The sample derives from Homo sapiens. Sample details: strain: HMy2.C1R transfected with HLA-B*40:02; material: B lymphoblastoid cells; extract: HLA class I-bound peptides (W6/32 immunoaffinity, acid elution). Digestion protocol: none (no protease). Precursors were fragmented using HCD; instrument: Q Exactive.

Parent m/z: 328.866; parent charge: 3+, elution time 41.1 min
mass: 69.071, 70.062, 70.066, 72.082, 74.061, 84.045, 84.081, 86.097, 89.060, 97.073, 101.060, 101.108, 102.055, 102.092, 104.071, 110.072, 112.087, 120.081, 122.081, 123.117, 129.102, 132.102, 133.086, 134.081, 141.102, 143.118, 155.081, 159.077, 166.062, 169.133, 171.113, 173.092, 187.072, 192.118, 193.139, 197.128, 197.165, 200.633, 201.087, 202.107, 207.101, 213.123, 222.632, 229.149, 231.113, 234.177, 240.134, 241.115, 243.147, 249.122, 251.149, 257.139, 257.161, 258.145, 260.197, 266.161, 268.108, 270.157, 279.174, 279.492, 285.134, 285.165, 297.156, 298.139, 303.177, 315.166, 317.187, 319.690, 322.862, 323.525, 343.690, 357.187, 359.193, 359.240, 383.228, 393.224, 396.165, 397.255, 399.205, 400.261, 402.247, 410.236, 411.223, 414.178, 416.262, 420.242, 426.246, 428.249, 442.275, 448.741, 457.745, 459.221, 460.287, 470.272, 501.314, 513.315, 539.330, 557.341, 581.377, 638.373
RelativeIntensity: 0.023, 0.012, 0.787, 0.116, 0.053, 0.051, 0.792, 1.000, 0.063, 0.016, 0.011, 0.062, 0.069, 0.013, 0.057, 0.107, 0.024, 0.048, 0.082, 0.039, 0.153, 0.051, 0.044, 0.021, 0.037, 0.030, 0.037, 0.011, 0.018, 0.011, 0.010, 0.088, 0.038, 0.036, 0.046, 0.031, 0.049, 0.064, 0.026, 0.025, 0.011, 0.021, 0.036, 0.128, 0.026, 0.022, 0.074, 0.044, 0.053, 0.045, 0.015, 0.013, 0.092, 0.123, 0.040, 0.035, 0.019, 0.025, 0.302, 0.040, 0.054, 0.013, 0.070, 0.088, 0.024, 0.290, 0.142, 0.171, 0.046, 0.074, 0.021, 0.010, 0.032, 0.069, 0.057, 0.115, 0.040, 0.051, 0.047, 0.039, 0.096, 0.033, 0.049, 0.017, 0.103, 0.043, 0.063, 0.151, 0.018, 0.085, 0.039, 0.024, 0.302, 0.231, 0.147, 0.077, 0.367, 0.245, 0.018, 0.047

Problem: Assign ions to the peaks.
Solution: 132.102: y1 +L; 359.240: y3 +RA; 460.287: y4 +T; 557.341: y5 +P; 279.174: y5²⁺; 258.145: b2 +KE; 315.166: b3 +G; 428.249: b4 +L; 442.275: y4-H2O; 539.330: y5-H2O; 240.134: b2-H2O; 241.115: b2-NH3; 297.156: b3-H2O; 298.139: b3-NH3; 410.236: b4-H2O; 411.223: b4-NH3; 101.108: a1; 322.862: precursor-H2O³⁺; 143.118: int GL-CO; 159.077: int EG-CO; 171.113: int GL; 187.072: int EG; 426.246: int PTRA; 70.066: immonium P; 74.061: immonium T; 84.045: immonium E-H2O; 84.081: immonium K-NH3; 86.097: immonium L/I; 102.055: immonium E; 112.087: immonium R-NH3

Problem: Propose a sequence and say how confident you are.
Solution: KEGLPTRAL, probability 99%

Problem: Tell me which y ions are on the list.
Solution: y1, y3, y4 and y5.

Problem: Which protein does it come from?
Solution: Centromere protein F (CENPF, P49454), residues 9 to 17.